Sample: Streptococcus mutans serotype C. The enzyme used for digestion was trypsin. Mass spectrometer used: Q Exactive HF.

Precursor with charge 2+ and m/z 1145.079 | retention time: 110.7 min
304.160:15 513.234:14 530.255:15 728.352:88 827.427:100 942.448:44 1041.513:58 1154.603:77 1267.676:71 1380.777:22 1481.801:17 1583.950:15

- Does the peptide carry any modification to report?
  No reportable modification.

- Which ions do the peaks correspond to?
  y2: 304.16
y4-NH3: 513.23
b5: 530.26
y6: 728.35
y7: 827.43
y8: 942.45
y9: 1041.51
y10: 1154.60
y11: 1267.68
y12: 1380.78
y13: 1481.80

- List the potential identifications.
  * VSVEDDYTLIIVDVPTPEER | 99%

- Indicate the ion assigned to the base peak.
  The ion y7 gives the peak at m/z 827.427; it corresponds to the last 7 residues (VPTPEER), charge 1+.

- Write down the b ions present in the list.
  b5.